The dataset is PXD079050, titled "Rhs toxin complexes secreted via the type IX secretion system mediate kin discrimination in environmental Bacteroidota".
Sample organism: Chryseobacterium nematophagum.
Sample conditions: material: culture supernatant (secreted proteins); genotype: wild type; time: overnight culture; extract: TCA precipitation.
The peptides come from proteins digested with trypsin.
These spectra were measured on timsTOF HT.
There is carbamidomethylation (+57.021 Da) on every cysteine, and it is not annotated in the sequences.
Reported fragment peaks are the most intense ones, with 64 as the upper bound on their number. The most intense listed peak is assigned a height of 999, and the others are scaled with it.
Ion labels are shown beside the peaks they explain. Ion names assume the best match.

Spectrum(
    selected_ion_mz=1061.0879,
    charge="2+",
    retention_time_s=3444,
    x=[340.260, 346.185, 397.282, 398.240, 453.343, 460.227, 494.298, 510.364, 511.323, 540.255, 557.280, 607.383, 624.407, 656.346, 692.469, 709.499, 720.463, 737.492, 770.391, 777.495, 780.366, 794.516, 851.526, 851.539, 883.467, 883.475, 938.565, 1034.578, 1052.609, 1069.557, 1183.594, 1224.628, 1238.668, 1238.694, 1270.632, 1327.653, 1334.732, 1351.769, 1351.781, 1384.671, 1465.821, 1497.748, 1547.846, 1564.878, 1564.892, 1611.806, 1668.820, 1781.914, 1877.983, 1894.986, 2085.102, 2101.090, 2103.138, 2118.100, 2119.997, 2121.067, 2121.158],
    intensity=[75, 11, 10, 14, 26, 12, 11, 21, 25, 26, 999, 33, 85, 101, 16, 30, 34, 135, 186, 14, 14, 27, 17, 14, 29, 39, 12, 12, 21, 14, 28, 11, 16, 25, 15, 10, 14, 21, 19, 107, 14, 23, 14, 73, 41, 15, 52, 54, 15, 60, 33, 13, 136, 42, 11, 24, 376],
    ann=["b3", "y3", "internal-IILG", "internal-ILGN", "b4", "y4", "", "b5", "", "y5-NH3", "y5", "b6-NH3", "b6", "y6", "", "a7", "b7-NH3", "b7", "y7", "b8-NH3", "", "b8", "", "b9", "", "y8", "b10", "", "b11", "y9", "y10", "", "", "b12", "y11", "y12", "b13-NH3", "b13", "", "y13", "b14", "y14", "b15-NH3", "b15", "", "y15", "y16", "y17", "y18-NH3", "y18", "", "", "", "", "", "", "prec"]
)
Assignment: IIILGNLGGSNWINVPNNGR (almost certain, 99%)
Modifications: none; Theoretical neutral mass: 2120.1491 Da; Precursor mass error: +5.7 ppm; Observed mass: 2120.161 Da; Order not fixed by the main ion series: N18-R20